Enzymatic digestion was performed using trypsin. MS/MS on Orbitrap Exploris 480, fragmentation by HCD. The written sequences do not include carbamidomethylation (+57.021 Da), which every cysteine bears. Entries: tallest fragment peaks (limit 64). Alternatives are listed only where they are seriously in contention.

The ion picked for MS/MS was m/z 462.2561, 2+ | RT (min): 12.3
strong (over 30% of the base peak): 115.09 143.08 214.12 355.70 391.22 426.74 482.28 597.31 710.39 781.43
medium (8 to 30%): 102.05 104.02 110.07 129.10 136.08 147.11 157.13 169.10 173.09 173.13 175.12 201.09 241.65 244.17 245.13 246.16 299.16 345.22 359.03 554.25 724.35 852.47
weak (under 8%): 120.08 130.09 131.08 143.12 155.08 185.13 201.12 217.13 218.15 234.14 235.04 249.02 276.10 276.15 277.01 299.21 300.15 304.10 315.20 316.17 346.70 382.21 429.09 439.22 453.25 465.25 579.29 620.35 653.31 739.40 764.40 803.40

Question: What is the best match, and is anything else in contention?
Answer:
* AAALDHVAR, probability 99%

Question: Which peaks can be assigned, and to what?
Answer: 110.07 imm H, 115.09 a2, 143.08 b2, 157.13 internal AL-CO, 175.12 y1, 185.13 internal AL, 214.12 b3, 241.65 y4^2, 246.16 y2, 299.16 y5^2, 300.15 internal ALD, 345.22 y3, 346.70 y6-H2O^2, 355.70 y6^2, 382.21 y7-H2O^2, 391.22 y7^2, 426.74 y8^2, 453.25 p-H2O^2, 465.25 y4-NH3, 482.28 y4, 579.29 b6, 597.31 y5, 710.39 y6, 764.40 y7-NH3, 781.43 y7, 852.47 y8

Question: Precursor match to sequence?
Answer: With a calculated m/z of 462.2565, the error comes to -0.9 ppm.

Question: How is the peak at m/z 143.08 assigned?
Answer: m/z 143.08 is due to b2, that is, the first 2 residues (AA), charge 1+.

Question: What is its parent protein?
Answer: Aldehyde dehydrogenase (C0Q92_06685, A0A8G2E485, Streptomyces albidoflavus), residues 65 to 73 (other genes whose proteins hold it: 1).